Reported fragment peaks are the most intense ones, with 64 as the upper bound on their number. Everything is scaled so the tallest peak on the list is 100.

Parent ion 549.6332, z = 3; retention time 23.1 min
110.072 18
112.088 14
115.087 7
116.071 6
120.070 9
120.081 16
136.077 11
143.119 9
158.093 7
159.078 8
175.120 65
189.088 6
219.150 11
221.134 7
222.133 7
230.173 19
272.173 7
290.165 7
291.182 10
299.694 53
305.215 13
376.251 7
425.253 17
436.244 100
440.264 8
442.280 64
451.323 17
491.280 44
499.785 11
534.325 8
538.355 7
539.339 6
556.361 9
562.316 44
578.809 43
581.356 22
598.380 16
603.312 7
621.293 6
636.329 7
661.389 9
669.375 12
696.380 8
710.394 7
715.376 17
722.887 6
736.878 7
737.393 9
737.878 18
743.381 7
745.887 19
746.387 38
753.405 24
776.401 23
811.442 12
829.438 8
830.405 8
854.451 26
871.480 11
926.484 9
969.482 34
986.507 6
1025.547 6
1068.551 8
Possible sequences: {"(tmtpro)-ADAVDTGDRPGLR": "99%"}
Modifications: a TMTpro tag on the N-terminus
Chemical formula: C62[13C]7H116N20[15N]2O24
Theoretical neutral mass: 1645.8708 Da
Intensity explained: 62%
Neutral mass: 1645.878 Da
Peak identities: 436.244 -> y8²⁺, 175.120 -> y1, 442.280 -> y4, 299.694 -> y5²⁺, 562.316 -> b3, 491.280 -> b2, 578.809 -> y11²⁺, 969.482 -> y9-NH3, 854.451 -> y8-NH3, 753.405 -> y7-NH3, 581.356 -> y5-NH3, 425.253 -> y4-NH3, 598.380 -> y5, 112.088 -> Imm-R-NH3, 305.215 -> tag ion, 871.480 -> y8, 291.182 -> y5-NH3²⁺, 661.389 -> b4, 696.380 -> y6-NH3, 1068.551 -> y10-NH3, 534.325 -> a3, 159.078 -> internal-TG, 636.329 -> y12²⁺, 603.312 -> b9²⁺, 376.251 -> b1, 158.093 -> y1-NH3, 986.507 -> y9

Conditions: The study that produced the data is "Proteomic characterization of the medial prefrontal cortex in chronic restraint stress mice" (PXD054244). Source organism: Mus musculus. Experimental condition: material: medial prefrontal cortex. Proteolysis was carried out with trypsin. For these measurements the instrument was Orbitrap Fusion Lumos.